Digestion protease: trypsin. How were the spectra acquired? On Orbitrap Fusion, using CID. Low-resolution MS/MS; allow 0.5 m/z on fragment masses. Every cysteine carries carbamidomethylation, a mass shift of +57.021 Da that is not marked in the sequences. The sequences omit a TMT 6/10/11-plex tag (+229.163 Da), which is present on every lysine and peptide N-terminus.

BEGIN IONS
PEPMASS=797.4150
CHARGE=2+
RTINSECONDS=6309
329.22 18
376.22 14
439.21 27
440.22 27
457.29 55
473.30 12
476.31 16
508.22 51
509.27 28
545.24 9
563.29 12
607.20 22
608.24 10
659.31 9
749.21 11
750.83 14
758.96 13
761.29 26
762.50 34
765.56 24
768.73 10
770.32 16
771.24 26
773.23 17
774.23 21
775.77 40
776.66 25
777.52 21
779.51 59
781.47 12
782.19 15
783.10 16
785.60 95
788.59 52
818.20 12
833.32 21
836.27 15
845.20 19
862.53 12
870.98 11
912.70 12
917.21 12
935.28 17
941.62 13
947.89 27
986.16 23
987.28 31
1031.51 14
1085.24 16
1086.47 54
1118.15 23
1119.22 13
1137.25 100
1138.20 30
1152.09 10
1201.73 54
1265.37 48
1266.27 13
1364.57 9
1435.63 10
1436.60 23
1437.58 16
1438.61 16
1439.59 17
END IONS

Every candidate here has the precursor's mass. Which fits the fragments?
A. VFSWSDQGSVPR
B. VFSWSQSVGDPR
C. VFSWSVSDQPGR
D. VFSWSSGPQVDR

Option C. Matches (b and y ions) = 9 for A, 9 for B, 13 for C and 9 for D.

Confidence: very strong
Marked peaks: 329.22 [b(1) or y(3)]; 457.29 [y(4)]; 476.31 [b(2)]; 545.24 [b(3)-H2O]; 563.29 [b(3)]; 659.31 [y(6)]; 749.21 [b(4)]; 788.59 [p-H2O^2+]; 818.20 [b(5)-H2O]; 836.27 [b(5)]; 845.20 [y(8)]; 917.21 [b(6)-H2O]; 935.28 [b(6)]; 1031.51 [y(9)]; 1118.15 [y(10)]; 1119.22 [y(10) iso1]; 1137.25 [b(8)]; 1138.20 [b(8) iso1]; 1265.37 [y(11)]; 1266.27 [y(11) iso1]